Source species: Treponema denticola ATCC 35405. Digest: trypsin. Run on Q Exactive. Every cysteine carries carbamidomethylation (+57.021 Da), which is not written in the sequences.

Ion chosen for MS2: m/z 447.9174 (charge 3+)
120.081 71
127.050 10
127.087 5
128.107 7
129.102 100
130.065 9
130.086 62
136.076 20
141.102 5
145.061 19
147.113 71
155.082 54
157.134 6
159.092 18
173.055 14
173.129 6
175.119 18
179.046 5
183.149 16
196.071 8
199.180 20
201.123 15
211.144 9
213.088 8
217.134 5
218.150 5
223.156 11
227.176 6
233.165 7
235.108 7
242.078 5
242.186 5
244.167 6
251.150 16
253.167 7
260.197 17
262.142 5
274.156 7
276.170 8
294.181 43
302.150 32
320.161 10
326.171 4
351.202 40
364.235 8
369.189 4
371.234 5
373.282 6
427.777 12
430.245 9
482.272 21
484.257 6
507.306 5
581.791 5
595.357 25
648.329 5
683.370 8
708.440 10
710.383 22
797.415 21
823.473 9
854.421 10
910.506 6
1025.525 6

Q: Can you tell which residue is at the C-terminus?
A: Lysine [K].

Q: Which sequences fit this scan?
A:
- DGSDILRPDILK: 99%

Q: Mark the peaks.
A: 129.10 is y1-H2O, 147.11 is y1, 130.09 is y1-NH3, 482.27 is internal LRPD, 145.06 is a2, 260.20 is y2, 173.06 is b2, 427.78 is y7++, 373.28 is y3, 371.23 is y6++, 242.19 is y2-H2O, 242.08 is b3-H2O, 326.17 is internal PDI, 369.19 is internal RPD

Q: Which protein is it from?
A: Membrane protein, putative (TDE_0469, Q73QH4), residues 479 to 490.

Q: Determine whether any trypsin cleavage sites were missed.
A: None present.

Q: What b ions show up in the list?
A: b2.